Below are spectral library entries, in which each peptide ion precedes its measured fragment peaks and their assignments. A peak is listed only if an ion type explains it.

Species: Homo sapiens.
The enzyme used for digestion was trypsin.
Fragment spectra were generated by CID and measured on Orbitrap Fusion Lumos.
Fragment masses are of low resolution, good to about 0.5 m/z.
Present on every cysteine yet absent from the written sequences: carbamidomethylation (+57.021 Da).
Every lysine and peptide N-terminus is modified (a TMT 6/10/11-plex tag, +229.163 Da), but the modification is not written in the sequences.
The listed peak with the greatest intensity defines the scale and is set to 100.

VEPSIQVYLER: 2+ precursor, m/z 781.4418
	1104.7(100) = y9
	458.3(39) = b2
	1233.7(35) = y10
	1387.8(24) = b10
	772.5(22) = p-H2O++
	982.6(20) = b7
	329.3(15) = b1
	883.6(15) = b6
	1145.6(11) = b8
	430.3(10) = a2
	301.2(9) = a1
	737.6(8) = b5-H2O
	1105.7(8) = y9 13C
	1258.8(7) = b9
	563.3(7) = y4-NH3
	642.4(6) = b4
	1215.6(5) = y10-H2O
	807.5(5) = y6
	1007.6(4) = y8
	1234.6(4) = y10 13C
	580.3(3) = y4
	679.4(3) = y5
	1388.7(3) = b10 13C
	624.5(3) = b4-H2O
Conf.: almost certain